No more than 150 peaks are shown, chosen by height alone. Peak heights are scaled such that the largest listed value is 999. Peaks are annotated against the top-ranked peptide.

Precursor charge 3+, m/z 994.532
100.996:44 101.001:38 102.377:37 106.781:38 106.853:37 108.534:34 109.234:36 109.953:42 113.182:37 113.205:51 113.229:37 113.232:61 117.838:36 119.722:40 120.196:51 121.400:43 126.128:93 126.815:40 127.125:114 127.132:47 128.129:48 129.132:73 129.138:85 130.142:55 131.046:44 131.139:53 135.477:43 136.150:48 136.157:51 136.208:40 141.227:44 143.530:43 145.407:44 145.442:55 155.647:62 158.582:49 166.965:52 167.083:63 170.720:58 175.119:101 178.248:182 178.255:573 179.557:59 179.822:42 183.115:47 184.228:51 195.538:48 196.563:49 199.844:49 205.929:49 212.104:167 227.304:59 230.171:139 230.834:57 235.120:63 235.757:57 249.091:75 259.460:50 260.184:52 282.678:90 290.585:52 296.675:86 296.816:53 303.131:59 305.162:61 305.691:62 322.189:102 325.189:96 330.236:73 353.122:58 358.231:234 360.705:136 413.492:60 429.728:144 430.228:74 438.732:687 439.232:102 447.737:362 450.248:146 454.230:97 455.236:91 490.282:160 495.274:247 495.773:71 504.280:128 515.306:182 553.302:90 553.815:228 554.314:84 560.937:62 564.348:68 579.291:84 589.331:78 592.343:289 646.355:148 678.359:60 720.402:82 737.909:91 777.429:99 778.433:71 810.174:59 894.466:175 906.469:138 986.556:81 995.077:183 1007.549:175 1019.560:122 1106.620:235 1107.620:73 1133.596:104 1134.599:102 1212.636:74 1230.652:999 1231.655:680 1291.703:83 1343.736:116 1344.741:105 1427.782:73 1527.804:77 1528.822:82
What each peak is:
ion	m/z
y1	175.119
y2	322.189
y3	450.248
y4	579.291
y5	678.359
y6	777.429
y7	906.469
y8	1019.560
y9	1133.596
y10	1230.652
y11	1343.736
b1	358.231
b3	592.343
b3^2+	296.675
b4	720.402
b4^2+	360.705
b6	894.466
b6^2+	447.737
b7	1007.549
b7^2+	504.280
b8	1106.620
b8^2+	553.815
b9^2+	589.331
b11	1291.703
b11^2+	646.355
y2-NH3	305.162
y10-H2O	1212.636
b6-H2O^2+	438.732
b7-H2O^2+	495.274
a1	330.236
a3	564.348
internal-PN	212.104
internal-PH	235.120
internal-TM[Oxidation]	249.091
internal-QSS	303.131
internal-LPN	325.189
internal-PNIE	454.230
internal-PNIEV	553.302
tag ion	230.171
reporter ion	126.128
reporter ion	127.125
reporter ion	127.132
reporter ion	128.129
reporter ion	129.132
reporter ion	129.138
reporter ion	130.142
reporter ion	131.139
b6-H2O^2+ iso1	439.232
b7-H2O^2+ iso1	495.773
b8^2+ iso1	554.314
y6 iso1	778.433
b8 iso1	1107.620
y9 iso1	1134.599
y10 iso1	1231.655
y11 iso1	1344.741
Best hit: [TMT6plex]-QPHQSSIVAGGVTM[Oxidation]LPNIEVVEQFR, probability 0.99
Mods: a TMT 6/10/11-plex tag on the N-terminus and oxidation on M14
Chemical formula: C128[13C]4H214N35[15N]O40S
Monoisotopic mass: 2980.5643 Da
Intensity explained: 65%
Bond coverage: 19 of 24
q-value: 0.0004
Protein: Hydrogen:quinone oxidoreductase (Dhaf_2742, B8FWF6)
Protein's organism: Desulfitobacterium hafniense
Neutral mass: 2980.574 Da

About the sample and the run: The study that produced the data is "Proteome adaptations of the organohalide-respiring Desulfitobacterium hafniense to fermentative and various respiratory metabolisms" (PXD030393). The sample originates from Desulfitobacterium hafniense DCB-2. The sample: strain: DCB-2; material: cells; extract: OFF-Gel peptide fraction; fraction: 04. The protease here was trypsin. How were the spectra acquired? On Orbitrap Fusion Lumos, using HCD.